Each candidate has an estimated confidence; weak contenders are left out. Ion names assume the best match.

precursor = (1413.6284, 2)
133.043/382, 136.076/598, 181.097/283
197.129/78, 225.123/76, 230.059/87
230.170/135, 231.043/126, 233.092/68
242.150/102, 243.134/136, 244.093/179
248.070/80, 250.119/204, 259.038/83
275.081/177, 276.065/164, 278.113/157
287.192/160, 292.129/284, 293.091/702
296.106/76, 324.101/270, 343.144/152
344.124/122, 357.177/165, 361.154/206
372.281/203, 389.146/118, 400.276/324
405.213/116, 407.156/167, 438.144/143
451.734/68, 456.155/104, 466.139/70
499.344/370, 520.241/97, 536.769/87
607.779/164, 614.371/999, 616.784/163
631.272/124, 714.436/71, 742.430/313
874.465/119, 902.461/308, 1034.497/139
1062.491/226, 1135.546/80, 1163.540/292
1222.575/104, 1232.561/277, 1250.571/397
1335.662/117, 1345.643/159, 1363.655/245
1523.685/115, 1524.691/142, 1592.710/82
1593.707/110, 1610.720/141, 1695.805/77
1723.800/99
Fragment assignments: 293.091 -> y(2) +C[Carbamidomethyl]N, 456.155 -> y(3) +Y, 287.192 -> b(1) +[TMT6plex]-G, 400.276 -> b(2) +I, 499.344 -> b(3) +V, 614.371 -> b(4) +D, 742.430 -> b(5) +Q, 902.461 -> b(6) +C[Carbamidomethyl], 1062.491 -> b(7) +C[Carbamidomethyl], 1163.540 -> b(8) +T, 1250.571 -> b(9) +S, 1363.655 -> b(10) +I, 1523.685 -> b(11) +C[Carbamidomethyl], 1610.720 -> b(12) +S, 1723.800 -> b(13) +L, 275.081 -> y(2)-H2O, 276.065 -> y(2)-NH3, 438.144 -> y(3)-H2O, 1232.561 -> b(9)-H2O, 1345.643 -> b(10)-H2O, 1592.710 -> b(12)-H2O, 372.281 -> a(2), 714.436 -> a(5), 874.465 -> a(6), 1034.497 -> a(7), 1135.546 -> a(8), 1222.575 -> a(9), 1335.662 -> a(10), 1695.805 -> a(13), 225.123 -> int. LE-H2O, 230.059 -> int. C[Carbamidomethyl]S-H2O, 242.150 -> int. QL, 243.134 -> int. LE, 244.093 -> int. DQ, 248.070 -> int. C[Carbamidomethyl]S, 250.119 -> int. NY-CO, 278.113 -> int. NY, 292.129 -> int. YQ, 296.106 -> int. YC[Carbamidomethyl]-CO, 324.101 -> int. YC[Carbamidomethyl], 343.144 -> int. SIC[Carbamidomethyl]-H2O, 357.177 -> int. LEN, 361.154 -> int. SIC[Carbamidomethyl], 389.146 -> int. ENY-H2O, 405.213 -> int. LYQ, 407.156 -> int. ENY, 520.241 -> int. LENY, 133.043 -> Imm-C(cam), 136.076 -> Imm-Y, 230.170 -> intact tag, 1524.691 -> b(11)+i, 1593.707 -> b(12)-H2O+i
Interpretation: [TMT6plex]-GIVDQC[Carbamidomethyl]C[Carbamidomethyl]TSIC[Carbamidomethyl]SLYQLENYC[Carbamidomethyl]N
Assignment confidence: 0.99
Next best: none found
Formula: C114[13C]4H185N30[15N]O41S4
Theoretical neutral mass: 2825.2332 Da
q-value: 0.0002
Order not fixed by the main ion series: Y14-N18, C20-N21

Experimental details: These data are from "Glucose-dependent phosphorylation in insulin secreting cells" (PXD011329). The sample was sourced from Rattus norvegicus. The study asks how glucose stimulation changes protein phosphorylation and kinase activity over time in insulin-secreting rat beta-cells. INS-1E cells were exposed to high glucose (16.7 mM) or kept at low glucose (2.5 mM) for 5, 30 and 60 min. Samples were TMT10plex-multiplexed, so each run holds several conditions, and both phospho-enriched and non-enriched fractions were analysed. Sample details: strain: INS-1E; material: cell lysate; medium: Krebs-Ringer bicarbonate HEPES buffer; extract: TiO2 phosphopeptide-enriched; multiplexed conditions: high glucose 16.7 mM and low glucose 2.5 mM at 5, 30 and 60 min. The protease here was trypsin. The mass spectrometer used for acquisition was LTQ Orbitrap Elite.